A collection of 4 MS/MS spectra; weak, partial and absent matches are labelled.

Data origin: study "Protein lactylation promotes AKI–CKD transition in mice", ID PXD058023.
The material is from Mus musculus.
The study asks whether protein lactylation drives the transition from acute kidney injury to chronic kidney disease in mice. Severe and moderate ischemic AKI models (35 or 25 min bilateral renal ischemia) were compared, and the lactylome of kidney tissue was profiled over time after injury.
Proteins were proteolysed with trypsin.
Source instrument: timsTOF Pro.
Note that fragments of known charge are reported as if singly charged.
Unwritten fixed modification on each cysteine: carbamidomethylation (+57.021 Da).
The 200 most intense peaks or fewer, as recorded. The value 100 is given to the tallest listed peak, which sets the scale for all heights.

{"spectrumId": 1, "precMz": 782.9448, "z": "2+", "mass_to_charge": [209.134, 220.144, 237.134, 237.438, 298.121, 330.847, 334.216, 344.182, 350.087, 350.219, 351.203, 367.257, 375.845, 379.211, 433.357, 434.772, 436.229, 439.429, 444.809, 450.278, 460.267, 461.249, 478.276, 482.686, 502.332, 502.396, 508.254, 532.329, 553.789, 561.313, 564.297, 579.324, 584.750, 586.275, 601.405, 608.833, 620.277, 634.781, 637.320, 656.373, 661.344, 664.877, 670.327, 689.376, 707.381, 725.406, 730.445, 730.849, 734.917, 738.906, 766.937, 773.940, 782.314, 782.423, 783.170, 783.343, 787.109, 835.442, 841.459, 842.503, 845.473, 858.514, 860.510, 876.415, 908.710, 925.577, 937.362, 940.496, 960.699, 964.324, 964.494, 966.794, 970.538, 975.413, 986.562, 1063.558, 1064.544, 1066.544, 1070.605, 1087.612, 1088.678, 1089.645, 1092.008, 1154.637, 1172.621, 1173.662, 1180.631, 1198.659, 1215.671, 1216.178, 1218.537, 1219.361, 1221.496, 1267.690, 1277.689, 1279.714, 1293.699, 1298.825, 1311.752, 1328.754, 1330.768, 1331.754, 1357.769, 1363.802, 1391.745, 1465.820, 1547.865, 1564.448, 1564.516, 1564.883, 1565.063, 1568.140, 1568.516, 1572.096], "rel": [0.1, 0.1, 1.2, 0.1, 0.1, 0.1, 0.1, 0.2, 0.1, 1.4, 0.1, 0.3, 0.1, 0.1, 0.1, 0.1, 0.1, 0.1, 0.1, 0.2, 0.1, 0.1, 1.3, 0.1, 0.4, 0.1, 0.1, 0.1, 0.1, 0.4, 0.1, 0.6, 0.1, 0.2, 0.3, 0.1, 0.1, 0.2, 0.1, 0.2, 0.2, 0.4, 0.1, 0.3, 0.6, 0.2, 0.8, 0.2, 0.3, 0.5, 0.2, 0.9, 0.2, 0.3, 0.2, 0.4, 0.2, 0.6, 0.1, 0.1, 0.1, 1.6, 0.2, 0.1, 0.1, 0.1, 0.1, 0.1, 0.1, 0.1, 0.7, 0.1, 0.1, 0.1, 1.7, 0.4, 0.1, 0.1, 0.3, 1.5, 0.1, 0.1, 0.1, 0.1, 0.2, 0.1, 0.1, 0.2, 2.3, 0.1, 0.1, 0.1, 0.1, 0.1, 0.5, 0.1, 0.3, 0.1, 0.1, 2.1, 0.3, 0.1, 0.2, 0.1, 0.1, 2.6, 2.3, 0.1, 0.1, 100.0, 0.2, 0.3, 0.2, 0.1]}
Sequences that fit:
1. VHLQTQQEVK(+86.04)LR (35%)
2. anything else (65%)
Assignments:
- 1564.88: prec
- 1465.82: y11
- 1215.67: y9
- 1328.75: y10
- 986.56: y7
- 858.51: y6
- 1087.61: y8
- 350.22: b3
- 478.28: b4
- 237.13: b2
- 773.94: prec-H2O(2+)
- 730.45: y5
- 964.49: b8
- 707.38: b6
- 579.32: b5
- 835.44: b7
- 1277.69: b10
- 1063.56: b9
- 664.88: y10(2+)
- 561.31: b5-H2O
- 502.33: y3
- 689.38: b6-H2O
- 601.41: y4
- 656.37: y10-NH3(2+)
- 461.25: b4-NH3
- 460.27: b4-H2O

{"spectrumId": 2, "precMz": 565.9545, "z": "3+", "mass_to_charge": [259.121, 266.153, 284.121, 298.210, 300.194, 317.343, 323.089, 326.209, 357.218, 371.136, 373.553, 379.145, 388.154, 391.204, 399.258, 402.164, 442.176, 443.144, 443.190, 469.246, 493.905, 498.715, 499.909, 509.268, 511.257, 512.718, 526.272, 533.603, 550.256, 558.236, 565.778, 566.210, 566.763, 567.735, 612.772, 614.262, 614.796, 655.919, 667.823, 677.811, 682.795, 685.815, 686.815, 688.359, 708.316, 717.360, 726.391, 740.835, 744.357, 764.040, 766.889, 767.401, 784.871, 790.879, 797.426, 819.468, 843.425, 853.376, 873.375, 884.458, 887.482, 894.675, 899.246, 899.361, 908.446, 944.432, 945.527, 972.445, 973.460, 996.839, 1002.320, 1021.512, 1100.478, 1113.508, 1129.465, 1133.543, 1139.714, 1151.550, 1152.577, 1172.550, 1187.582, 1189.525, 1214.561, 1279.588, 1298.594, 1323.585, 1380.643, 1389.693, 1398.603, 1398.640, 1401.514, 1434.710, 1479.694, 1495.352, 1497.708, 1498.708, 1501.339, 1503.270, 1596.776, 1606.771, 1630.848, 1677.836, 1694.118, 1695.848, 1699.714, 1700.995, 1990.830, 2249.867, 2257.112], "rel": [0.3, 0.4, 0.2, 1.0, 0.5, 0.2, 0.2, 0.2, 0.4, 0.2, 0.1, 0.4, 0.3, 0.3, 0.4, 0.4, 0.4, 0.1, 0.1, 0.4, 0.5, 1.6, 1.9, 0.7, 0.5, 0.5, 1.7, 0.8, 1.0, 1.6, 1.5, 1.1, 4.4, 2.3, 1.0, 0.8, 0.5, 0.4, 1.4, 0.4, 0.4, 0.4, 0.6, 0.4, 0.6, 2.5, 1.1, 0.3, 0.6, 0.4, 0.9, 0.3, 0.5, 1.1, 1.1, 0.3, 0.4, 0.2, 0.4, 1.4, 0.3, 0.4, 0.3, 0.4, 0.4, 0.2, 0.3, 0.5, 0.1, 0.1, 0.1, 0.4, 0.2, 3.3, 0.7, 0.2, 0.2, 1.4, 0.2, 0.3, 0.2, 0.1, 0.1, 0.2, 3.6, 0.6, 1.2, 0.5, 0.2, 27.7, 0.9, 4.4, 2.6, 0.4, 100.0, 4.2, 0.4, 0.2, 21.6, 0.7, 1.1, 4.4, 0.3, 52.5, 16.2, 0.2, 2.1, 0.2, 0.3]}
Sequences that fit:
1. VVVTM(+15.99)EHSAK(+72.02)GNAHK (75%)
2. anything else (25%)
Assignments:
- 1497.71: y13
- 1695.85: prec
- 1398.64: y12
- 1596.78: y14
- 1498.71: y13 isotope
- 1479.69: y13-H2O
- 499.91: y13(3+)
- 526.27: y5
- 884.46: y8
- 797.43: y7
- 726.39: y6
- 298.21: b3
- 511.26: y9(2+)
- 300.19: int VVT
- 469.25: y4
- 1021.51: y9
- 399.26: b4
- 1279.59: y11-H2O
- 1152.58: b10-H2O

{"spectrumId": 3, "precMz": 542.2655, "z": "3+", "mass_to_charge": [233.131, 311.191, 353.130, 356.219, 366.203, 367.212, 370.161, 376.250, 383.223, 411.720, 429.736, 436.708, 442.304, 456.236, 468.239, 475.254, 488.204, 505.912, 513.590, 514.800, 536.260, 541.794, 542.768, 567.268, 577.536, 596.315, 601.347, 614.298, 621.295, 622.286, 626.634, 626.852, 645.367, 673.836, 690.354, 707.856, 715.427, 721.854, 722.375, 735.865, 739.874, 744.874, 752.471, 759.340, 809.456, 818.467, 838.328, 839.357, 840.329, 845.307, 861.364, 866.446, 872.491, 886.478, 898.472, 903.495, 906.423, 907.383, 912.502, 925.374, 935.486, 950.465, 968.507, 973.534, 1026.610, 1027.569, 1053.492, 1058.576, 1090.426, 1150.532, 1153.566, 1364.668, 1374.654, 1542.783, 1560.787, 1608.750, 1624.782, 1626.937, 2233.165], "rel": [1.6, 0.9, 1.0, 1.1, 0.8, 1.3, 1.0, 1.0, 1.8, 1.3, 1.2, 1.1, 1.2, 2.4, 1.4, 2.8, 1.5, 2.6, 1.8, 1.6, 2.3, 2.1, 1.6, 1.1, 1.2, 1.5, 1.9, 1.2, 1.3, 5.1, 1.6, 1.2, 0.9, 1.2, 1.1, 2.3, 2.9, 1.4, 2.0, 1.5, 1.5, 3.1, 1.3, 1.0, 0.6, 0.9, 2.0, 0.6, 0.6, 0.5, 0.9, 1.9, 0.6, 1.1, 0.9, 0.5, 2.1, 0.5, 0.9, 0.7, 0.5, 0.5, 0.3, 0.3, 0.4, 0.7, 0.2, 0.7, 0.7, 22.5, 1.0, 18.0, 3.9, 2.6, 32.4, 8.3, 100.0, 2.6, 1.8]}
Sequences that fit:
1. M(+15.99)IK(+86.04)PFFHSLCDK (40%)
2. anything else (60%)
Assignments:
- 1624.78: prec
- 1150.53: y9
- 1364.67: y10
- 622.29: y5
- 475.25: b3
- 536.26: prec-H2O(3+)
- 906.42: y7
- 866.45: b6
- 233.13: a2
- 673.84: y10-H2O(2+)
- 567.27: y9-NH3(2+)
- 759.34: y6
- 1053.49: y8

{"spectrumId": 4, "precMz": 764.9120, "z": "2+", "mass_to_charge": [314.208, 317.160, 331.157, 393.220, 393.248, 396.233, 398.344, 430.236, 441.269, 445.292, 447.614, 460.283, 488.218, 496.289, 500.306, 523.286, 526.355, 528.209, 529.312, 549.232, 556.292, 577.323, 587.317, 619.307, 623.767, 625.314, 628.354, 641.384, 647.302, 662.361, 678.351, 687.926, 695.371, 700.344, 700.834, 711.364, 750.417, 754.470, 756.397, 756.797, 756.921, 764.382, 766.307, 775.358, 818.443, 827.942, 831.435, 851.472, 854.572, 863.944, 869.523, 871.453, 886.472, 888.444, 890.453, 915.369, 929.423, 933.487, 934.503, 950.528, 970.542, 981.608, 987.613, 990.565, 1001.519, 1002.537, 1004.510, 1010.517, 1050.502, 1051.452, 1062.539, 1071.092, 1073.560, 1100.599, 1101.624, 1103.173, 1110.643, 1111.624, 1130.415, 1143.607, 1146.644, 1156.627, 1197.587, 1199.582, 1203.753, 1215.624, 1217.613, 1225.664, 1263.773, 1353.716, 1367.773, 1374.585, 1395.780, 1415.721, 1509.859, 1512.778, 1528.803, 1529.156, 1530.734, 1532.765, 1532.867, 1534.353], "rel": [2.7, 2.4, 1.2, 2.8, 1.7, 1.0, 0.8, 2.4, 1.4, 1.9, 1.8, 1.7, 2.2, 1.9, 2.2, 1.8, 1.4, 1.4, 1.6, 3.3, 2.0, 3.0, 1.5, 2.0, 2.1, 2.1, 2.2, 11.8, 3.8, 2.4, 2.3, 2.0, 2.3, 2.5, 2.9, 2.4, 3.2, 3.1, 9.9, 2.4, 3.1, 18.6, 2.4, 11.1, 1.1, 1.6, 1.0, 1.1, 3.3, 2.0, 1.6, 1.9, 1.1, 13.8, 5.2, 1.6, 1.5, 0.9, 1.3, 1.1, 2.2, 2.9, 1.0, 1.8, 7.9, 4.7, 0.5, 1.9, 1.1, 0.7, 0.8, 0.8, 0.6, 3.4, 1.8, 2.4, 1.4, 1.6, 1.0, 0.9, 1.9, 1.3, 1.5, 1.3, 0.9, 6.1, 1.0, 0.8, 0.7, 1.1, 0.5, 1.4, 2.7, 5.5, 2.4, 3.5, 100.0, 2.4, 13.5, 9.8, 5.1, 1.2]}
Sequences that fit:
1. LK(+72.02)DVLLQVEDER (75%)
2. anything else (25%)
Assignments:
- 888.44: y7
- 641.38: b5
- 775.36: y6
- 756.40: prec-NH3(2+)
- 1001.52: y8
- 1215.62: y10
- 1415.72: y11
- 647.30: y5
- 1100.60: y9
- 754.47: b6
- 981.61: b8
- 314.21: b2
- 441.27: int DVLL
- 1110.64: b9
- 1225.66: b10